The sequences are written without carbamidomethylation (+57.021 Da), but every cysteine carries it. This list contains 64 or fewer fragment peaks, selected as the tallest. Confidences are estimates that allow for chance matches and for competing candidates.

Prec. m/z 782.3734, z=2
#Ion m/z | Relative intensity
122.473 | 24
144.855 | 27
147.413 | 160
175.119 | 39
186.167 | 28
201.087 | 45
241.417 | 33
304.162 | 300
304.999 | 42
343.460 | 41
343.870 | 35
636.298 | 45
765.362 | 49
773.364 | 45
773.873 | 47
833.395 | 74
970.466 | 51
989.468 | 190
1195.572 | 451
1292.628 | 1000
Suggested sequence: EAAPPQHDVTVDER 0.99
Modified residues: none; Molecular formula: C65H102N20O25; Precursor error: -0.2 ppm; Explained intensity: 74%; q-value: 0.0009; Protein: Ribosome biogenesis protein BOP1 homolog (LOC113506586, A0A7E5WWI9); Organism: Trichoplusia ni; Measured neutral mass: 1562.732 Da; Order not shown by the fragments: E1-A2, P5-Q6, D8-D12
Marked peaks: y1 (175.119), b2 (201.087), y2 (304.162), prec-H2O²⁺ (773.364), y7 (833.395), y8 (970.466), y10 (1195.572), y11 (1292.628)

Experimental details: Species listed for the study: Spodoptera frugiperda and Trichoplusia ni. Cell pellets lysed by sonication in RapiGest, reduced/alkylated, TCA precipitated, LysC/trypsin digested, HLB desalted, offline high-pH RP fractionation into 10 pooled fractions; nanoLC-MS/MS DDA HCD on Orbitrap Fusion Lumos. The digest was prepared with trypsin. Charge deconvolution was applied to those fragments whose charge was readable.